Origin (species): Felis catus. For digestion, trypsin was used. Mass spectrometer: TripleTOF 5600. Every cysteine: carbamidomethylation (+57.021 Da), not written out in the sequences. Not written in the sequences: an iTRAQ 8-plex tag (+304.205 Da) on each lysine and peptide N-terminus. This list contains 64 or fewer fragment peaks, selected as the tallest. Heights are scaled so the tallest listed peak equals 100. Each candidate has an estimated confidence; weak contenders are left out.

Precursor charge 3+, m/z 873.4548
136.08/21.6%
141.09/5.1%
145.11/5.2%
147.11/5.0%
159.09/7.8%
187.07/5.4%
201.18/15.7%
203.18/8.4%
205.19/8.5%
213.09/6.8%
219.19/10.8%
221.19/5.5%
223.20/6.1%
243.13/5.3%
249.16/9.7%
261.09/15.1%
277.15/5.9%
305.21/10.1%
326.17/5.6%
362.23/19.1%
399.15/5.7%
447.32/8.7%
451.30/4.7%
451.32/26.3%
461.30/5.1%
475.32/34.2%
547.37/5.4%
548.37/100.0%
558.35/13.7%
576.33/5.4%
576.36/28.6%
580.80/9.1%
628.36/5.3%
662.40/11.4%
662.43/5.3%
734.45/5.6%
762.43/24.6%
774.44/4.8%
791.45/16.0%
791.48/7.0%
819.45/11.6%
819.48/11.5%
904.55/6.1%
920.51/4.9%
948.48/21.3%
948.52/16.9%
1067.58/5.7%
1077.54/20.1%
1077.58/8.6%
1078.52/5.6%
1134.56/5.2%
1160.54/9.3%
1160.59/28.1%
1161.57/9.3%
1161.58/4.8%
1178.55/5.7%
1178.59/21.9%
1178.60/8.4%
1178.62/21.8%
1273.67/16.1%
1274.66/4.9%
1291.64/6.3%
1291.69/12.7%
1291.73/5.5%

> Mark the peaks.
{"136.08": "immonium Y", "159.09": "immonium W", "187.07": "internal GE", "243.13": "internal LE", "277.15": "internal YL", "305.21": "intact tag", "362.23": "b1+", "447.32": "a2+", "451.32": "y1+", "475.32": "b2+", "548.37": "y2+", "558.35": "b3-H2O+", "576.36": "b3+", "662.40": "y3+", "734.45": "a4+", "762.43": "b4+", "774.44": "y4-NH3+", "791.45": "y4+", "819.48": "b5+", "904.55": "y5+", "920.51": "a6+", "948.52": "b6+", "1067.58": "y6+", "1077.54": "b7+", "1160.59": "b8-H2O+", "1178.60": "b8+", "1178.62": "y7-H2O+", "1273.67": "b9-H2O+", "1291.69": "b9+"}

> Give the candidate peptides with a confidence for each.
#1 GITWGEETLMEYLENPK (0.99)

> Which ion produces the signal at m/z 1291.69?
The ion b9+ accounts for m/z 1291.69: the first 9 residues (GITWGEETL), charge 1+.

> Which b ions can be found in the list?
b1, b2, b3, b4, b5, b6, b7, b8 and b9.

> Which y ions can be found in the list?
y1, y2, y3, y4, y5 and y6.

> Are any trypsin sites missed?
The peptide contains none.